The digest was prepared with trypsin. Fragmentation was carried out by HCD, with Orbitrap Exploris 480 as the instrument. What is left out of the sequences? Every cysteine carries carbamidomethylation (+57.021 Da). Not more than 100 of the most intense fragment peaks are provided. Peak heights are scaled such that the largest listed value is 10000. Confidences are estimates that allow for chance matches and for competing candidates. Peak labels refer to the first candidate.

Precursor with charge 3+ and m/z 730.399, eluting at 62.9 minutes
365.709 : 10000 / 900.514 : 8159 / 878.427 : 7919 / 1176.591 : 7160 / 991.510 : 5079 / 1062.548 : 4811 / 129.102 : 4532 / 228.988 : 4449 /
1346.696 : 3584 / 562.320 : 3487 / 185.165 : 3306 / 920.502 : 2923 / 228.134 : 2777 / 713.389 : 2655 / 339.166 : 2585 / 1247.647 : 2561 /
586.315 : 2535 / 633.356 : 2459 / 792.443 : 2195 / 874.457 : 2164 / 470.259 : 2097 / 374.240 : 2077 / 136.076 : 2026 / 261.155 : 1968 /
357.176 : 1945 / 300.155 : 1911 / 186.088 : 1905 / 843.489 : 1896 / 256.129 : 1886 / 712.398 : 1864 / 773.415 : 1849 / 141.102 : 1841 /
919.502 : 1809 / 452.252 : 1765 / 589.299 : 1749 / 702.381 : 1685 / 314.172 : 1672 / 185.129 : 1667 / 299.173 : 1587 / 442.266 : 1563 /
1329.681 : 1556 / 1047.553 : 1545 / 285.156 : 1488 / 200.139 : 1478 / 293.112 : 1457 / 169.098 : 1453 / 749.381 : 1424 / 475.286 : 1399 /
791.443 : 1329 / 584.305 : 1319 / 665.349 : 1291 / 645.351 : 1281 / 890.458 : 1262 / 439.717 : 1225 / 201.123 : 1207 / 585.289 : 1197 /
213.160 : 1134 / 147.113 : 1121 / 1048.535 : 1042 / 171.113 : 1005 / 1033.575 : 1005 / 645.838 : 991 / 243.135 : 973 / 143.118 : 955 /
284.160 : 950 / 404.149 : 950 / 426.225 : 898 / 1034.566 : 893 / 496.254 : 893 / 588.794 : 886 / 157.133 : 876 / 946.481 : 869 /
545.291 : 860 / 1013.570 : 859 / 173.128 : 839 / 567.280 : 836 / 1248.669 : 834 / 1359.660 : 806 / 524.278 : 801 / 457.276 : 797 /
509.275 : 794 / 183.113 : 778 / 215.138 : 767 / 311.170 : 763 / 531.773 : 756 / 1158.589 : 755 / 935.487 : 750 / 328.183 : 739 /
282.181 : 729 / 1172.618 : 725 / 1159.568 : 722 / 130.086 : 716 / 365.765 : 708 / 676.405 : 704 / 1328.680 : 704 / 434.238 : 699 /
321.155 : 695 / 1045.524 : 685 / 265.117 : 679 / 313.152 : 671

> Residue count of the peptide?
20 residues long.

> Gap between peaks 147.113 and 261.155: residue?
With a residue mass of 114.043, asparagine (N) matches the gap of 114.042.

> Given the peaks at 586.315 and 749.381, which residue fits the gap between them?
The gap equals 163.066 and corresponds to tyrosine (Y), which has a residue mass of 163.063.

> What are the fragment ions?
129.102	y1-H2O
130.086	y1-NH3
136.076	immonium Y
141.102	int(PA-CO)
147.113	y1
157.133	int(LA-CO)
169.098	int(PA)
185.129	int(LA)
186.088	int(AN)
200.139	int(NL-CO)
215.138	int(TL)
228.134	int(NL)
243.135	int(LE)
256.129	int(PAS)
261.155	y2
265.117	int(EY-CO)
282.181	int(IPA)
285.156	int(NLG)
293.112	int(EY)
299.173	int(LAN)
314.172	int(ELA)
357.176	int(PAST)
365.709	y7²⁺
374.240	y3
439.717	b7²⁺
457.276	b4
470.259	int(PASTL)
475.286	y4
496.254	b8²⁺
531.773	b9²⁺
545.291	y5-NH3
562.320	y5
584.305	int(PASTLN)
586.315	b5
588.794	b10²⁺
633.356	y6
712.398	y7-H2O
713.389	y7-NH3
749.381	b6
843.489	y8
878.427	b7
900.514	y9
991.510	b8
1045.524	b9-NH3
1062.548	b9
1158.589	b10-H2O
1159.568	b10-NH3
1176.591	b10
1328.680	b12-H2O
1329.681	b12-NH3
1346.696	b12

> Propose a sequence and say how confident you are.
KSQLEYELANLGIPASTLNK (0.99)
Apparently also in the isolation window: IGEILGLHEDQLTALSTPER/3 at m/z 731.39, with b2 171.113, b3 300.155, y6 702.381, y7 773.415, y8 874.457